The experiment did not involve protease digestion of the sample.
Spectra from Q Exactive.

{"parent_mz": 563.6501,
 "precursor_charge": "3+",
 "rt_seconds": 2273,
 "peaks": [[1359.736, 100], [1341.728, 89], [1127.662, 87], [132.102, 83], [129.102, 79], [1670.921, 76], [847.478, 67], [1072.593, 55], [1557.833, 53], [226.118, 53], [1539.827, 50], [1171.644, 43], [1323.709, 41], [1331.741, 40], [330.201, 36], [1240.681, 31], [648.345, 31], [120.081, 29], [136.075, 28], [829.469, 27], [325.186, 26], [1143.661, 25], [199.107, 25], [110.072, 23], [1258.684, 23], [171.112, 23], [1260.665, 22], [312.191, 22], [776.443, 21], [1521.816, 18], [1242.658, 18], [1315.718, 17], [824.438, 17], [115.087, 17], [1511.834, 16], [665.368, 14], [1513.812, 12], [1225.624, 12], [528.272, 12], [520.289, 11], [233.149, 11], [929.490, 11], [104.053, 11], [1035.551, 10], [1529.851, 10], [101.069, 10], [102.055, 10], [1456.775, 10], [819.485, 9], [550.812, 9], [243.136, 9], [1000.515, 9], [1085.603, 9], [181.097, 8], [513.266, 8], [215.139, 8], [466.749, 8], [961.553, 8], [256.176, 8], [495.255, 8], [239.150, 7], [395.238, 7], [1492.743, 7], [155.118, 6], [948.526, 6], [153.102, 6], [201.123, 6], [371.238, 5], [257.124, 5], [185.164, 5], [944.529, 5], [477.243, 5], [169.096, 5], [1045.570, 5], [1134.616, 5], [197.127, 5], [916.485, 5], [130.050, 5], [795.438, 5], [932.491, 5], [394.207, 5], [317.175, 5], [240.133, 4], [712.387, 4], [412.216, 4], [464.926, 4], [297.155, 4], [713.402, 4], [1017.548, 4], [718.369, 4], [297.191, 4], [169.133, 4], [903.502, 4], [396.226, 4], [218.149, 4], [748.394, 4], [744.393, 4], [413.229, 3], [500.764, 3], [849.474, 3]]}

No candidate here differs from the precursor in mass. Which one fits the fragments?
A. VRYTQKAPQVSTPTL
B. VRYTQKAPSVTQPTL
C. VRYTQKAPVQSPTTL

Candidate A.

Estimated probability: 0.99
Peak annotations:
132.102  y1
233.149  y2
330.201  y3
795.438  y14^2
256.176  b2
520.289  b4
648.345  b5
776.443  b6
847.478  b7
944.529  b8
1072.593  b9
1171.644  b10
1258.684  b11
1359.736  b12
1456.775  b13
1557.833  b14
215.139  y2-H2O
312.191  y3-H2O
239.150  b2-NH3
120.081  b2-NH3^2
829.469  b7-H2O
1240.681  b11-H2O
1341.728  b12-H2O
1539.827  b14-H2O
819.485  a7
1143.661  a10
1331.741  a12
169.096  int(AP)
171.112  int(TP-CO)
181.097  int(TP-H2O)
199.107  int(TP)
226.118  int(PQ)
297.155  int(APQ)
297.191  int(KAP)
325.186  int(PQV)
396.226  int(APQV)
412.216  int(PQVS)
513.266  int(PQVST)
101.069  immonium Q
136.075  immonium Y